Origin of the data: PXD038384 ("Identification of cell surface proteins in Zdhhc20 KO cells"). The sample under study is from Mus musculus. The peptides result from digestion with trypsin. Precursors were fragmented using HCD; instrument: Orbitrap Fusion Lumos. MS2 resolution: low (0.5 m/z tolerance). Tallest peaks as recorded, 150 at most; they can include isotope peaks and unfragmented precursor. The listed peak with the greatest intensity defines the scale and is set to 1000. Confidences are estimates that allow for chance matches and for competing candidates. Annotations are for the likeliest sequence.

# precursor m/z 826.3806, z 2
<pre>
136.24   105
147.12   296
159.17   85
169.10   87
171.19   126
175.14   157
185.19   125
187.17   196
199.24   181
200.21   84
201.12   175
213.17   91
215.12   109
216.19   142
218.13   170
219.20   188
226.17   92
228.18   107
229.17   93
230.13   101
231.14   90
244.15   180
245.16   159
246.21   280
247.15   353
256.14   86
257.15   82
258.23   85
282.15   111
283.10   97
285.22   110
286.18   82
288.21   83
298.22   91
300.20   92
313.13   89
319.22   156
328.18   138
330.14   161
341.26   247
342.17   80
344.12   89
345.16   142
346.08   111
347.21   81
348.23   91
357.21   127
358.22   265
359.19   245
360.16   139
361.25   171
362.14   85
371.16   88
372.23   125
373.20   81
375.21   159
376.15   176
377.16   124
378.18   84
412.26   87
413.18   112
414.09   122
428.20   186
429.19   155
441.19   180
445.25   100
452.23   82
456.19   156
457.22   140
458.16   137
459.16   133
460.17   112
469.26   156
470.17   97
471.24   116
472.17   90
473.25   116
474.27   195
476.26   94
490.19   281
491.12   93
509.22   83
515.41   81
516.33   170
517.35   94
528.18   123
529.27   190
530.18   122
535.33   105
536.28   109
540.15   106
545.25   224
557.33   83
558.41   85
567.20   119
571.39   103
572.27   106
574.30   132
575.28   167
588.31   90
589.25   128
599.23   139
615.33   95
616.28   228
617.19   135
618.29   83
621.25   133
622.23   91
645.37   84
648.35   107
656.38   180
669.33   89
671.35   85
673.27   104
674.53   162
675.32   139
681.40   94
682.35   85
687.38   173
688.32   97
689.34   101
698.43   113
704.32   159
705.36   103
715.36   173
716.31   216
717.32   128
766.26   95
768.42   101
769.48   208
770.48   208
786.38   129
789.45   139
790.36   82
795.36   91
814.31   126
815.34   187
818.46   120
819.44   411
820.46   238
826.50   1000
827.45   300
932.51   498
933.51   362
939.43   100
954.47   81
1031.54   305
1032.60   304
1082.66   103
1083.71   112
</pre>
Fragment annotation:
- 147.12: y1
- 246.21: y2
- 361.25: y3
- 474.27: y4
- 575.28: y5
- 704.32: y6
- 819.44: y7
- 932.51: y8
- 1031.54: y9
- 516.33: y9^2
- 247.15: b2
- 376.15: b3
- 490.19: b4
- 621.25: b5
- 228.18: y2-18
- 557.33: y5-18
- 473.25: b4-17
- 815.34: b7-18
- 219.20: a2
- 348.23: a3
- 491.12: b4 isotope
- 820.46: y7 isotope
- 933.51: y8 isotope
Candidates, best first: {"MDENMVIDETLDVK": "99%"}
PTMs: none | Elemental formula: C68H114N16O27S2 | Theoretical neutral mass: 1650.7481 Da | Cleavages seen: 12 of 13 | Precursor neutral mass: 1650.747 Da